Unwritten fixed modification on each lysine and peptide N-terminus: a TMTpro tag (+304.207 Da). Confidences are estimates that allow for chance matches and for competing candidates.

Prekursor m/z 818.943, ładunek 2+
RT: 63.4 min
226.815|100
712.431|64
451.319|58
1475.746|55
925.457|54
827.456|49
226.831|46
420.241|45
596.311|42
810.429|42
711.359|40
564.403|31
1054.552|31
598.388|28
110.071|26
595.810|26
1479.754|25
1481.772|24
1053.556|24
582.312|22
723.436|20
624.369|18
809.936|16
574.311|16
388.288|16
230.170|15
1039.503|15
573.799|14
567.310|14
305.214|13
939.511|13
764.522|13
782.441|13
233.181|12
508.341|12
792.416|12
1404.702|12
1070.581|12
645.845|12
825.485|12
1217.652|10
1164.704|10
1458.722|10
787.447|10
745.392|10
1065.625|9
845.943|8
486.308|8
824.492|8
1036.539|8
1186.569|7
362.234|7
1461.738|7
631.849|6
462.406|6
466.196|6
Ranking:
  DFGSVDNFK	confident
Mods: only the fixed ones | Calculated mass: 1635.8754 Da | Bonds covered: 7 of 8 | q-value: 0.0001 | Residues whose order the peaks leave open: G3-S4
Fragment assignments: 305.214 is cleaved tag, 420.241 is b1, 451.319 is y1, 567.310 is b2, 598.388 is y2, 711.359 is b4, 712.431 is y3, 782.441 is a5, 792.416 is b5-H2O, 809.936 is precursor-H2O^2, 810.429 is b5, 827.456 is y4, 925.457 is b6, 1039.503 is b7, 1053.556 is y7-NH3, 1054.552 is y7-NH3 M+1, 1070.581 is y7, 1186.569 is b8, 1217.652 is y8

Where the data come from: Digest: trypsin. Note that the instrument was Orbitrap Fusion Lumos.